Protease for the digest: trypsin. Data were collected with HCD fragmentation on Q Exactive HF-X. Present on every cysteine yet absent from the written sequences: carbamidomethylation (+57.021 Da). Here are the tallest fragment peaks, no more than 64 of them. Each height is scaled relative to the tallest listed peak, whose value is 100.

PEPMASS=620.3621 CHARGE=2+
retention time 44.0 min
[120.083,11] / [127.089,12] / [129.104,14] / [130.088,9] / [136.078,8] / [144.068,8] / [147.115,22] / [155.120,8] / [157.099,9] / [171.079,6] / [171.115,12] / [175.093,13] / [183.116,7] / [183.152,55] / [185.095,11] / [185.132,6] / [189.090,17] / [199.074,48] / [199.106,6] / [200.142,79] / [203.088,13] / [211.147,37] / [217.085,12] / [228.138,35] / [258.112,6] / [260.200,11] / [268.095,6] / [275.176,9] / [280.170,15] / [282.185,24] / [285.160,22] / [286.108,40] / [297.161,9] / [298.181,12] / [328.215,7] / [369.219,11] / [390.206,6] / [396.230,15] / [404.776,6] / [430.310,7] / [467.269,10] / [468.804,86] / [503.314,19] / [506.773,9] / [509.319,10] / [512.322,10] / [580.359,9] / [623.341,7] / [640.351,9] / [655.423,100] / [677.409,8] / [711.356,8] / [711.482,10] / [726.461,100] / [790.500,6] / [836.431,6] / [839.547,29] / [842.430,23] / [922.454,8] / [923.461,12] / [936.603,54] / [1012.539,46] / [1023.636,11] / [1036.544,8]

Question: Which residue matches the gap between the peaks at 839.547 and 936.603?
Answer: A residue mass of 97.053, that of proline (P), matches the observed gap of 97.056.

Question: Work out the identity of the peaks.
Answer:
  147.115 y1
  260.200 y2
  430.310 y4
  655.423 y6
  328.215 y6++
  726.461 y7
  839.547 y8
  936.603 y9
  468.804 y9++
  1023.636 y10
  512.322 y10++
  217.085 b2
  129.104 y1-H2O
  130.088 y1-NH3
  503.314 y10-H2O++
  199.074 b2-H2O
  286.108 b3-H2O
  189.090 a2
  157.099 int(SP-CO)
  171.115 int(AV)
  183.152 int(PI-CO)
  185.095 int(SP)
  185.132 int(IA)
  211.147 int(PI)
  280.170 int(SPI-H2O)
  282.185 int(PIA)
  297.161 int(APQ)
  298.181 int(SPI)
  369.219 int(SPIA)
  396.230 int(PQAV)
  509.319 int(PQAVI)

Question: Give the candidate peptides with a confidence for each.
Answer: DTSPIAPQAVIK - firm
Probably mixed in: NIGIMAHIDAGK (2+, m/z 620.34): b2 228.138, y3 275.176, b3 285.160, y4 390.206, y6 640.351, y8 842.430, y10 1012.539, b10 1036.544